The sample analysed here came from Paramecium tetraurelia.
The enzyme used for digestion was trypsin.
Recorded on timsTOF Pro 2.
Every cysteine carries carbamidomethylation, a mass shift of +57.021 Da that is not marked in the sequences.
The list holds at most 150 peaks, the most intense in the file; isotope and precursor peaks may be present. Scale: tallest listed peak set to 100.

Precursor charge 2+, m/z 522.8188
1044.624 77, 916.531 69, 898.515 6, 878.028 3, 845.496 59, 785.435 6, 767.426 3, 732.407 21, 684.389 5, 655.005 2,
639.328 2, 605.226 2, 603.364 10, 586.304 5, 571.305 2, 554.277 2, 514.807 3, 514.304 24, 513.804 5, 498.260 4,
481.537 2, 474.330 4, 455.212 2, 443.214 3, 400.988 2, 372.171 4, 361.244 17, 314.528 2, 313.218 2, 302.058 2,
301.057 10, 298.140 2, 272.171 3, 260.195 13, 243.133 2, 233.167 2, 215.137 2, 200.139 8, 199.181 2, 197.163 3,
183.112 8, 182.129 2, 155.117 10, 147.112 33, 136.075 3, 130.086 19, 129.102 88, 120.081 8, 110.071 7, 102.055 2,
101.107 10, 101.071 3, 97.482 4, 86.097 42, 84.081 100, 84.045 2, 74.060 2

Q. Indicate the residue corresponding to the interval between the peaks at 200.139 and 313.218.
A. The two peaks differ by 113.079; this matches leucine or isoleucine (L/I), residue mass 113.084.

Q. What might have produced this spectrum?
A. KALEEITLK
Est. probability: 99%

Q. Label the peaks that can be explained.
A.
147.112,y(1) +K
260.195,y(2) +L
361.244,y(3) +T
474.330,y(4) +I
603.364,y(5) +E
732.407,y(6) +E
845.496,y(7) +L
916.531,y(8) +A
200.139,b(2) +KA
313.218,b(3) +L
571.305,b(5) +EE
684.389,b(6) +I
785.435,b(7) +T
898.515,b(8) +L
129.102,y(1)-H2O
130.086,y(1)-NH3
182.129,b(2)-H2O
183.112,b(2)-NH3
554.277,b(5)-NH3
767.426,b(7)-H2O
101.107,a(1)
513.804,parent-H2O 2+
514.304,parent-NH3 2+
1044.624,parent
215.137,internal IT
243.133,internal LE
372.171,internal LEE
443.214,internal ALEE
74.060,imm. T
84.045,imm. E-H2O
84.081,imm. K-NH3
86.097,imm. L/I
102.055,imm. E
514.807,parent-NH3 2+ 13C

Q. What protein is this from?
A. 60S ribosomal protein L3 (GSPATT00002362001, A0DGR6), residues 348 to 356 (other genes whose proteins hold it: 2).